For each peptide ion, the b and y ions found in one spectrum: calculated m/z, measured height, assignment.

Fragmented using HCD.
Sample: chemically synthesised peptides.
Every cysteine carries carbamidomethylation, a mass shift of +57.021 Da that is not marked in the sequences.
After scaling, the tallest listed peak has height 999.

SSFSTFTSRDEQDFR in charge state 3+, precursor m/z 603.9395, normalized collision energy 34
175.071	120	b2
175.119	90	y1
322.187	999	y2
437.214	20	y3
526.741	20	y8^2
565.273	20	y4
577.265	70	y9^2
650.799	90	y10^2
694.315	30	y5
701.323	130	y11^2
744.839	300	y12^2
809.342	30	y6
818.374	150	y13^2
861.890	20	y14^2

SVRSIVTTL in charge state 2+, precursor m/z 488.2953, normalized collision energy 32
132.102	450	y1
187.108	30	b2
233.150	709	y2
272.166	130	b5^2
334.197	50	y3
343.209	80	b3
372.224	50	b7^2
422.748	20	b8^2
430.241	90	b4
543.325	549	b5
642.393	999	b6
743.441	569	b7
789.483	40	y7
844.489	270	b8

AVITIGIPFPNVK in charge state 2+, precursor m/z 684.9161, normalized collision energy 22
147.113	30	y1
171.113	110	b2
246.181	10	y2
284.197	150	b3
385.245	300	b4
457.277	160	y4
492.797	20	y9^2
498.329	170	b5
543.321	30	y10^2
555.350	200	b6
599.863	90	y11^2
604.345	20	y5
668.434	180	b7
701.398	999	y6
814.482	120	y7
871.504	679	y8
912.555	10	b9
984.588	120	y9
1085.635	150	y10
1198.719	30	y11
1222.719	10	b12

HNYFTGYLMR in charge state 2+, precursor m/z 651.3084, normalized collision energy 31
175.119	160	y1
252.109	889	b2
306.159	40	y2
415.172	150	b3
419.243	40	y3
562.241	40	b4
582.307	30	y4
639.328	180	y5
663.289	20	b5
720.310	20	b6
740.376	340	y6
883.373	30	b7
887.444	549	y7
996.457	30	b8
1050.508	999	y8
1164.551	999	y9

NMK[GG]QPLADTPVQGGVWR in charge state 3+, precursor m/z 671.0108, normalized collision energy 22
175.119	50	y1
246.091	90	b2
351.688	50	y6^2
357.174	20	b5^2
361.198	40	y2
413.716	60	b6^2
449.234	60	b7^2
449.748	939	y8^2
488.229	210	b3
500.272	200	y9^2
506.748	80	b8^2
517.288	60	y4
557.271	360	b9^2
574.310	390	y5
593.304	40	y11^2
605.798	80	b10^2
616.287	210	b4
655.332	100	b11^2
698.373	480	y13^2
702.368	470	y6
719.361	80	b12^2
762.402	110	y14^2
801.437	170	y7
826.424	150	b6
883.471	240	y15^2
897.461	130	b7
898.489	999	y8
999.537	110	y9
1012.488	120	b8
1113.536	310	b9
1114.564	250	y10
1185.601	110	y11
1309.657	50	b11